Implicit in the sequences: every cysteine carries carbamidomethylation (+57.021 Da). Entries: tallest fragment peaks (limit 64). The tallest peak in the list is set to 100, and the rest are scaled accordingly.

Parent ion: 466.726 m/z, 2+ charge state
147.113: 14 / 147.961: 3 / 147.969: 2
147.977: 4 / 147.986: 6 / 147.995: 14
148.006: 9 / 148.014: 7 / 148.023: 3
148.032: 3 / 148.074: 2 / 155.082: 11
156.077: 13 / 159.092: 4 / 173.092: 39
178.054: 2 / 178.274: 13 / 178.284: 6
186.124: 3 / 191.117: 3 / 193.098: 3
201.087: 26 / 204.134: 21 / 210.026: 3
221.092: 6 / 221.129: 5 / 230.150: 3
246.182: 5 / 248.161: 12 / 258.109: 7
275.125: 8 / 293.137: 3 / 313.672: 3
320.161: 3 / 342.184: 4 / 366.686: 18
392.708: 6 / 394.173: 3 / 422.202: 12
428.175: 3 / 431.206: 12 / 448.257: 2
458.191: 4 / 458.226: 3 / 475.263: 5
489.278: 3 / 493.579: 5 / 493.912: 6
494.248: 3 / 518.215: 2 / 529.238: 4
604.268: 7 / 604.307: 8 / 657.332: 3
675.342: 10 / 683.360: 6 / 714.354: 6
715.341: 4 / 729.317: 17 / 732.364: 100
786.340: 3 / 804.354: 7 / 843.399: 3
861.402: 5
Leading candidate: AEGAERDGK [99%]
Calculated monoisotopic mass: 931.4359 Da | Termini: one end was not made by the enzyme
Explained peaks: y1 at 147.11; a2 at 173.09; y2-H2O at 186.12; b2 at 201.09; y2 at 204.13; b3 at 258.11; y7^2 at 366.69; y8-H2O^2 at 422.20; y8^2 at 431.21; b5 at 458.19; y4 at 475.26; y5 at 604.31; y6-H2O at 657.33; y6 at 675.34; y7-H2O at 714.35; y7-NH3 at 715.34; b7 at 729.32; y7 at 732.36; b8 at 786.34; y8-H2O at 843.40; y8 at 861.40

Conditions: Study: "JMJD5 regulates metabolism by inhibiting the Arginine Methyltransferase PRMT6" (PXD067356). Organisms in this study: Homo sapiens and Mus musculus. Sample details: genotype: JMJD5 wild type. Protein digestion was performed with trypsin. MS instrument: Orbitrap Fusion Lumos | fragmentation: HCD.